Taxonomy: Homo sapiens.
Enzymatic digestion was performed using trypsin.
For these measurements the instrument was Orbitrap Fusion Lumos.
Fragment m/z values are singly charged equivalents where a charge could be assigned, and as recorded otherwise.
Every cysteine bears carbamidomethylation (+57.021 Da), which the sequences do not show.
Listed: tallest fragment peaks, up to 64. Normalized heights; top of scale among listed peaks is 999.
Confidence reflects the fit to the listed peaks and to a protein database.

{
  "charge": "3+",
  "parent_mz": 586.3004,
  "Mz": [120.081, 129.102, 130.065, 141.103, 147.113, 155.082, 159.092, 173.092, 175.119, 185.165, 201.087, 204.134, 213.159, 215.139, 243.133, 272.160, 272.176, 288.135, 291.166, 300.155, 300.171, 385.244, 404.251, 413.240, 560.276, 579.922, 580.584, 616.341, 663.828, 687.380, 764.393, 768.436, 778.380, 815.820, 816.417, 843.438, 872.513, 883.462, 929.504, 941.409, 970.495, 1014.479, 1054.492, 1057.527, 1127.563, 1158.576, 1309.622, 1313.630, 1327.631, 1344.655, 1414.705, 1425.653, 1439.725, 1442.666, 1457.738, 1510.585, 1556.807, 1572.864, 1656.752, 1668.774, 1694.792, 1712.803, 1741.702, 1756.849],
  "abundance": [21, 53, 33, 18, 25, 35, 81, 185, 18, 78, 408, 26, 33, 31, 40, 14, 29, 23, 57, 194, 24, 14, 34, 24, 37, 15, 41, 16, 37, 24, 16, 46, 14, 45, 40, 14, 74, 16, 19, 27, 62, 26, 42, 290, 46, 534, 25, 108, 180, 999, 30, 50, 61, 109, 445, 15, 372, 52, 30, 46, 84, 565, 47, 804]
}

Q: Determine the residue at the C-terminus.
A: Lysine (K)

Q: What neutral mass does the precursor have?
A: Mass (neutral) 1755.879 Da, computed as (m/z − 1.00728) × 3.

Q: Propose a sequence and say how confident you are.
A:
1. AEVIWTSSDHQVLSGK (0.99)

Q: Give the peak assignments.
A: y(1)-H2O (129.102) | y(1) (147.113) | imm W (159.092) | a(2) (173.092) | int(VI-CO) (185.165) | b(2) (201.087) | y(2) (204.134) | int(VI) (213.159) | a(3) (272.160) | int(IW-CO) (272.176) | int(WT) (288.135) | y(3) (291.166) | b(3) (300.155) | int(IW) (300.171) | a(4) (385.244) | y(4) (404.251) | b(4) (413.240) | y(12)-H2O(2+) (663.828) | y(7) (768.436) | y(8) (883.462) | y(9) (970.495) | y(10) (1057.527) | y(11) (1158.576) | y(12)-NH3 (1327.631) | y(12) (1344.655) | y(13)-H2O (1439.725) | y(13) (1457.738) | y(14) (1556.807)

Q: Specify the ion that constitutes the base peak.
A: m/z: 1344.655 | Ion: y(12) | Description: the last 12 residues (WTSSDHQVLSGK), charge 1+

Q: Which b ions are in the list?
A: b2, b3 and b4.

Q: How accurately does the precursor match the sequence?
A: Referenced to the computed m/z of 586.3003, the error is +0.1 ppm.

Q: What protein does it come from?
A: Programmed cell death 1 ligand 1 (CD274, Q9NZQ7), residues 163 to 178.